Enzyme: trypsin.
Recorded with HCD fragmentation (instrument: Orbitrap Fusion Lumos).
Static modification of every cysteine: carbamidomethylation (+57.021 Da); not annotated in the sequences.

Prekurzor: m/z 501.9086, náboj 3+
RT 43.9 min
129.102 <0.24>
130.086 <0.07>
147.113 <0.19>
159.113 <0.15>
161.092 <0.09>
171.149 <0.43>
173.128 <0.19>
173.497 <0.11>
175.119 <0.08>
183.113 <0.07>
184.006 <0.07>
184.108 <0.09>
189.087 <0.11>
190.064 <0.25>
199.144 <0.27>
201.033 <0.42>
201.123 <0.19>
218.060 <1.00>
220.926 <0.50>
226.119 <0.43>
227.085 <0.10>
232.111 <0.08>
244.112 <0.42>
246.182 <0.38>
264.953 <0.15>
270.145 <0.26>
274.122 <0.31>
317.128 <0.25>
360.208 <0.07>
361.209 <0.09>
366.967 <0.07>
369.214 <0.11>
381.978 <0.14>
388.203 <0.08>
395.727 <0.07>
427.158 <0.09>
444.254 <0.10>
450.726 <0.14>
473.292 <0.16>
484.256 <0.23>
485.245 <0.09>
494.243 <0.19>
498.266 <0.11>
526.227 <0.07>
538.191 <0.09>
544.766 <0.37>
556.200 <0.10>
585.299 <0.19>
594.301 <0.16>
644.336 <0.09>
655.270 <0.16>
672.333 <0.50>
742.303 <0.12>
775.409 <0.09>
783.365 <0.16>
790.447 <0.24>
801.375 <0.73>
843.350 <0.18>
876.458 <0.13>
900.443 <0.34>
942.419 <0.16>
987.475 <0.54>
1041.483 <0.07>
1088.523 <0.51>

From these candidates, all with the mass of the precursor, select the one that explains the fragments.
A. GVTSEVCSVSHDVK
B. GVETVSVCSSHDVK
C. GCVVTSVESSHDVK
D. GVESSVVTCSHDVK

The answer is C. Matched b and y ions: 5 for A, 6 for B, 16 for C and 5 for D.

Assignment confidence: confident
Fragment ions: y1-H2O+ at 129.102; y1-NH3+ at 130.086; y1+ at 147.113; int TS-CO at 161.092; int VV-CO at 171.149; int VT-CO at 173.128; int VT-H2O at 183.113; int TS at 189.087; a2+ at 190.064; int VV at 199.144; int VT at 201.123; b2+ at 218.060; y2+ at 246.182; b3+ at 317.128; y3+ at 361.209; int SSHD at 427.158; y8++ at 450.726; y9++ at 494.243; y4+ at 498.266; y10++ at 544.766; y5+ at 585.299; y11++ at 594.301; y6+ at 672.333; y7-H2O+ at 783.365; y7+ at 801.375; y8+ at 900.443; y9+ at 987.475; y10+ at 1088.523